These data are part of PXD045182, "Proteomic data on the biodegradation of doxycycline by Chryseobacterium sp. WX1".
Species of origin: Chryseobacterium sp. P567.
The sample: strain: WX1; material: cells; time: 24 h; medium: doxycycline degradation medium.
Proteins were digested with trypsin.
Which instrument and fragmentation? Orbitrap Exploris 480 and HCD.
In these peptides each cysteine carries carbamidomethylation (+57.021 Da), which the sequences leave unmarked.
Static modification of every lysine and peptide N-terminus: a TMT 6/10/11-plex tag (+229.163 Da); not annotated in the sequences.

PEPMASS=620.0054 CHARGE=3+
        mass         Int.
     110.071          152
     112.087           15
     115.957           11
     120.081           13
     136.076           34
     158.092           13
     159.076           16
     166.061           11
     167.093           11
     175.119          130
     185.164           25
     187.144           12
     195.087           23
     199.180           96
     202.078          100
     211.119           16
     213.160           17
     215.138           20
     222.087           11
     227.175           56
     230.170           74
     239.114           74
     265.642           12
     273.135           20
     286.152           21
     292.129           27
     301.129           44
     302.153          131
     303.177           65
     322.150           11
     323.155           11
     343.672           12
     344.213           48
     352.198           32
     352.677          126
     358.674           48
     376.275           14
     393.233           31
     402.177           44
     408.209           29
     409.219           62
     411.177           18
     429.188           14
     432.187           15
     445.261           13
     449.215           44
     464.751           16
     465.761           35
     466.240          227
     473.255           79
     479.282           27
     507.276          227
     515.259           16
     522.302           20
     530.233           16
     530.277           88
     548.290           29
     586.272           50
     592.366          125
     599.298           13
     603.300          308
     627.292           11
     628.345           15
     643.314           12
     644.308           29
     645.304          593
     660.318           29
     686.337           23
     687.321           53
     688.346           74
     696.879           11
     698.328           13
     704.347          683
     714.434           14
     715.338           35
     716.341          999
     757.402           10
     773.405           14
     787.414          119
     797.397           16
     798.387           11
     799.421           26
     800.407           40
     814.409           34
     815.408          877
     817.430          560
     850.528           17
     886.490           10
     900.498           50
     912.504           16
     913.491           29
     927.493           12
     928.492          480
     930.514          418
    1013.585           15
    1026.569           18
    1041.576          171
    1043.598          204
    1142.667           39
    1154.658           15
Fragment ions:
- imm. H, 110.071
- imm. R-NH3, 112.087
- imm. Y, 136.076
- y1-NH3, 158.092
- y1, 175.119
- internal-VL-CO, 185.164
- internal-IT-CO, 187.144
- internal-LL-CO, 199.180
- internal-TH-CO, 211.119
- internal-VL, 213.160
- internal-IT, 215.138
- internal-LL, 227.175
- intact tag, 230.170
- internal-TH, 239.114
- internal-HY-CO, 273.135
- y2-NH3, 286.152
- internal-YQ, 292.129
- internal-HY, 301.129
- y4++, 302.153
- y2, 303.177
- y5-H2O++, 343.672
- b1, 344.213
- internal-ITH, 352.198
- y5++, 352.677
- internal-THY, 402.177
- y6++, 409.219
- internal-HYQ, 429.188
- a2, 445.261
- y3-NH3, 449.215
- y7++, 465.761
- y3, 466.240
- b2, 473.255
- internal-ITHY, 515.259
- y8++, 522.302
- internal-THYQ, 530.233
- b3, 530.277
- y4-NH3, 586.272
- y4, 603.300
- b4-H2O, 627.292
- b4, 645.304
- y5-H2O, 686.337
- y5-NH3, 687.321
- a5, 688.346
- b5-H2O, 698.328
- y5, 704.347
- b5, 716.341
- a6, 787.414
- b6-H2O, 797.397
- b6-NH3, 798.387
- y6-H2O, 799.421
- y6-NH3, 800.407
- b6, 815.408
- y6, 817.430
- a7, 900.498
- y7-H2O, 912.504
- y7-NH3, 913.491
- b7, 928.492
- y7, 930.514
- a8, 1013.585
- y8-NH3, 1026.569
- b8, 1041.576
- y8, 1043.598
- y9, 1142.667
- b9, 1154.658
Candidate sequences:
  NEGN(+0.98)AVLLITHYQR: 0.99
Modifications: deamidation on N4
Molecular formula: C79[13C]4H133N22[15N]O25
Calculated mass: 1856.9948 Da
Explained intensity: 88%
Bonds covered: 13 of 13
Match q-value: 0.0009
Measured neutral mass: 1856.994 Da